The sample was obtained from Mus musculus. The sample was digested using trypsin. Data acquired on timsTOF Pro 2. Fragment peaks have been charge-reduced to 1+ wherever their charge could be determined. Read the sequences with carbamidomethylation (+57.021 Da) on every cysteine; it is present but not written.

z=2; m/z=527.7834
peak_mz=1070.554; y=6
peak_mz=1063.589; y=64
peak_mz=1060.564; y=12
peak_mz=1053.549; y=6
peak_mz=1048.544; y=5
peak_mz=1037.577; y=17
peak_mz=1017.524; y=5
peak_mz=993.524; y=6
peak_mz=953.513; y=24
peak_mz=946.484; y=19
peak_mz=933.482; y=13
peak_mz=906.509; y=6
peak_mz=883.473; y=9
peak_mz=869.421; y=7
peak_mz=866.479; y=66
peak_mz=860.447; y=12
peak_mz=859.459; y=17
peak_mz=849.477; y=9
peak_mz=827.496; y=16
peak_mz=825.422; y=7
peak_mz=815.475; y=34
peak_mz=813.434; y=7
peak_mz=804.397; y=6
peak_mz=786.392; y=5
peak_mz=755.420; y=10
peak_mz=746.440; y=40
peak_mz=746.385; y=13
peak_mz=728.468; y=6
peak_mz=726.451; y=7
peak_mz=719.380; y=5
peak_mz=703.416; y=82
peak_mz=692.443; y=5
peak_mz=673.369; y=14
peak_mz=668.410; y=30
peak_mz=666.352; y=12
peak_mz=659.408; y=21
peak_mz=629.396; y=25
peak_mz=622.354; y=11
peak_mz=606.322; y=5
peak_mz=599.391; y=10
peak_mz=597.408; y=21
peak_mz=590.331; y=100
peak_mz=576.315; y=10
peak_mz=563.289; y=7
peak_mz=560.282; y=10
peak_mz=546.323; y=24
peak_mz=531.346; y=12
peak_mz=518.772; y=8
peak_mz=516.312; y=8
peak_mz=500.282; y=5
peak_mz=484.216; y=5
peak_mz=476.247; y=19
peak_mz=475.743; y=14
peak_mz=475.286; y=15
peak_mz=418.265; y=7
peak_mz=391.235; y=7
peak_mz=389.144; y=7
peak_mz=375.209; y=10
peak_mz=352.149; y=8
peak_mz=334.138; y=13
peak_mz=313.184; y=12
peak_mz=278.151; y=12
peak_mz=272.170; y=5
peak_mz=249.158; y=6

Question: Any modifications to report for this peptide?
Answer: No modifications to list.

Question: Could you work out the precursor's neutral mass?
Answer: Subtract 1.00728 from the m/z and multiply the result by 2: 1053.552 Da.

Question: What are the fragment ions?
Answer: 278.151: y2 | 391.235: y3 | 590.331: y5 | 703.416: y6 | 866.479: y7 | 953.513: y8 | 352.149: b3 | 334.138: b3-18 | 518.772: prec-18^2+ | 313.184: internal IAQ | 476.247: internal YIAQ

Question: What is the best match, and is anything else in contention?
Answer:
  TSYIAQLMK | confident, 99%

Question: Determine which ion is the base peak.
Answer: m/z 590.331 represents y5, namely the last 5 residues (AQLMK), charge 1+.

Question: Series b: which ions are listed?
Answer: b3.

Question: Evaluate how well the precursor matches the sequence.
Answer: Error -0.6 ppm vs. calculated m/z 527.7837.

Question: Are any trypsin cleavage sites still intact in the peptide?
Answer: The peptide contains none.